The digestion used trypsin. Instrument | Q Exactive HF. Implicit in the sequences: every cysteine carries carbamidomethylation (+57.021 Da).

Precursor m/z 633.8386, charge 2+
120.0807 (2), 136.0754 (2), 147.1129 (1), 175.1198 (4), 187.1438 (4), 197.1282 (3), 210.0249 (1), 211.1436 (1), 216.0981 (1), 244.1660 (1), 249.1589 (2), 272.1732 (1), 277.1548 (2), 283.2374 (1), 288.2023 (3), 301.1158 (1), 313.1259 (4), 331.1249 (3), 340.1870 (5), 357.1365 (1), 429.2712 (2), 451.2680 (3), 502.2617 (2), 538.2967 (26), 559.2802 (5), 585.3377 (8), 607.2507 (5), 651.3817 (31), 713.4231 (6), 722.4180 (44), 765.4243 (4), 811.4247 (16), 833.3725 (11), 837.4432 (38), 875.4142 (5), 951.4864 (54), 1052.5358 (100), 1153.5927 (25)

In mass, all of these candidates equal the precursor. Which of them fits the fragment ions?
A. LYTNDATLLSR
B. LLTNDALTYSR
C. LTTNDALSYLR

C
The b and y ions that match come to 3 for A, 2 for B and 10 for C.

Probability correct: 99%
Annotated peaks:
- y9, 1052.5358
- y8, 951.4864
- y6, 722.4180
- y7, 837.4432
- y5, 651.3817
- y4, 538.2967
- y10, 1153.5927
- a2, 187.1438
- y1, 175.1198
- y3, 451.2680
- b2-H2O, 197.1282
- TND internal, 331.1249
- y2, 288.2023
- YL-CO internal, 249.1589
- imm Y, 136.0754
- YL internal, 277.1548
- NDA internal, 301.1158
- TN internal, 216.0981